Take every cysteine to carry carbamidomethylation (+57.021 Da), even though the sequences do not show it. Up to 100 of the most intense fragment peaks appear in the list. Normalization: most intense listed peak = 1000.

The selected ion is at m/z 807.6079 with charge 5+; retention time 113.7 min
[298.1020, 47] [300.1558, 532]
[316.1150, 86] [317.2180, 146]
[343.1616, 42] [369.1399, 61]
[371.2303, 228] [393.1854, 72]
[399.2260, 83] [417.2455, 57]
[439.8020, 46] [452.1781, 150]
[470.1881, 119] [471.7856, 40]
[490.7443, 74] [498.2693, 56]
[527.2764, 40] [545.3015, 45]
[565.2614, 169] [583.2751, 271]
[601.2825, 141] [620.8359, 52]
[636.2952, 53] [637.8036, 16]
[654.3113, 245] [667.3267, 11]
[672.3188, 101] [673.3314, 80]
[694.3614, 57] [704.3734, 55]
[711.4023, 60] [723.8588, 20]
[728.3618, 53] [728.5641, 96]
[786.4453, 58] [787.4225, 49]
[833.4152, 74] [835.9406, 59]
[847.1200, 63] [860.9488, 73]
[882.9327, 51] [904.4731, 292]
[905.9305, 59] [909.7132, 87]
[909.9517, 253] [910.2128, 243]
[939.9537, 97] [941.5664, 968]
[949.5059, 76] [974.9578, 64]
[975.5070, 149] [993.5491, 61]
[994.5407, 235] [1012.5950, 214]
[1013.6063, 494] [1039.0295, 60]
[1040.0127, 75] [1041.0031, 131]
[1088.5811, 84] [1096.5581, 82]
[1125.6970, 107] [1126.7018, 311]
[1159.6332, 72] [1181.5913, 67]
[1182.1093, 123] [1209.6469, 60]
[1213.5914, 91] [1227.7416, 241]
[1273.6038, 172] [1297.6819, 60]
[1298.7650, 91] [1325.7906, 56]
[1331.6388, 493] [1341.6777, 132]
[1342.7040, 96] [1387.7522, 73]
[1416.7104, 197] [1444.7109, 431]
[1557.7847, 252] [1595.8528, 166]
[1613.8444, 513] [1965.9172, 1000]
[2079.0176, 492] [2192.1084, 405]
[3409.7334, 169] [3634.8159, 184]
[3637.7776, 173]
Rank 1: IEGVPESNVSRDLFEGLLISDVEGHPSPGVAEKWENK
Certainty: 90%
Alternatives: -
Modifications: none; Precursor error: -0.9 ppm; Share of listed intensity explained: 26%; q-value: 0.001
Marked peaks:
300.16 → b3
371.23 → a4
399.23 → b4
704.37 → y5
833.42 → y6
939.95 → y17²⁺
974.96 → y18-NH3²⁺
1040.01 → y19²⁺
1096.56 → y20²⁺
1181.59 → y22²⁺
1341.68 → y12
1965.92 → y18
2079.02 → y19
2192.11 → y20
3409.73 → y31
Apparently also in the isolation window: EGEATLAPSLDLVGKI [z=2] - b3 316.12, y3 317.22, b6 601.28, b7 672.32, y9 941.57, y11 1125.70

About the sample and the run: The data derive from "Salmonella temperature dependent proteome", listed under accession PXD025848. Taxon: Salmonella enterica subsp. enterica serovar Typhimurium str. 14028S. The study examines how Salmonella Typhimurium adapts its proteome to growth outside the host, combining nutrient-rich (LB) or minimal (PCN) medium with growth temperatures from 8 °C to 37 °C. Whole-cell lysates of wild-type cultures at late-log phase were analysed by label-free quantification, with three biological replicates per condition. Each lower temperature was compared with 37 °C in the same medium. Peptides were generated by digestion with trypsin. The instrument was Q Exactive.